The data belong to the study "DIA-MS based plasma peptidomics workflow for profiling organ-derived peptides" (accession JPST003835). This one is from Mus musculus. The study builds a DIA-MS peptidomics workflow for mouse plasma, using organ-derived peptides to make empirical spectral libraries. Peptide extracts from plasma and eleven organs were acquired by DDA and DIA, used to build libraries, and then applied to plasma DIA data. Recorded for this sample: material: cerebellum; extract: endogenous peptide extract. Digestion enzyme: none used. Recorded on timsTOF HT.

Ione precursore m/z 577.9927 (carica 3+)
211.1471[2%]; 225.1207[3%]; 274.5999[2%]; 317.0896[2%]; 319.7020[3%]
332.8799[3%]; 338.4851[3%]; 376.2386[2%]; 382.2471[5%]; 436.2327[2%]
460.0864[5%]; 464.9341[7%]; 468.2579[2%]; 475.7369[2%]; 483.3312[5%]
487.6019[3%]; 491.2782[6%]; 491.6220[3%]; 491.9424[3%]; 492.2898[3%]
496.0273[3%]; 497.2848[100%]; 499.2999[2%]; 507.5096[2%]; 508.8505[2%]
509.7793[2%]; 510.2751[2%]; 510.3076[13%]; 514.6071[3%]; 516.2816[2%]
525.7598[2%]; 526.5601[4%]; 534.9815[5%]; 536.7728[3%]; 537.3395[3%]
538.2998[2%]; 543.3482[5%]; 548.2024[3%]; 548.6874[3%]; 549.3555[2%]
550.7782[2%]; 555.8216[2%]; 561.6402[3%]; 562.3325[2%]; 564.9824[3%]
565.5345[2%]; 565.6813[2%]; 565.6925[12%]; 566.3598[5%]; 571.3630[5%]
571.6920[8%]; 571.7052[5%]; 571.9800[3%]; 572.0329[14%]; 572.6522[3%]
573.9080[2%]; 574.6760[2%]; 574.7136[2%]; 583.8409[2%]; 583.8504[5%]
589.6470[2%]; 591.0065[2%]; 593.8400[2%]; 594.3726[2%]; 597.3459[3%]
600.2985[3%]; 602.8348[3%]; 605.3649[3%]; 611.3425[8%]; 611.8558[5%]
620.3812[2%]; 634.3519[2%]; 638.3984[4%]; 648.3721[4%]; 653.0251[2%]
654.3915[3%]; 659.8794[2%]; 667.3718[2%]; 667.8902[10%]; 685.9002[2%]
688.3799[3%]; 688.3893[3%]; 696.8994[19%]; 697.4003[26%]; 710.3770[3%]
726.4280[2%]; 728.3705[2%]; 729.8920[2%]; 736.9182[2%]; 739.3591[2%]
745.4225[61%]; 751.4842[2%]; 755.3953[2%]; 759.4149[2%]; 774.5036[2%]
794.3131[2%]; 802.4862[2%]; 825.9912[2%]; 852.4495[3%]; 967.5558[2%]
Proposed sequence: [+42.0106]-SLPPEKASELKQLIH
Estimated confidence: 0.99
Modified residues: acetylation on the N-terminus; Molecular formula: C78H130N20O24; Calculated mass: 1730.9567 Da; Precursor error: -0.2 ppm; Intensity explained: 54%; Bond coverage: 11 of 14; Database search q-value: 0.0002; Protein: Centrosomal protein of 76 kDa (Cep76, Q0VEJ0); Neutral mass: 1730.956 Da
Assignments:
b2-H2O 225.12
y5 2+ 319.70
y6 2+ 376.24
y3 382.25
y12 3+ 464.93
internal LKQL 483.33
y13 3+ 497.28
y4 510.31
y14 3+ 534.98
y10 2+ 583.85
b11-H2O 2+ 602.83
y5 638.40
y11 2+ 648.37
y12-NH3 2+ 688.38
y12 2+ 696.90
y12 2+ M+1 697.40
y13-NH3 2+ 736.92
y13 2+ 745.42
y6 751.48
b8 852.45
y8 967.56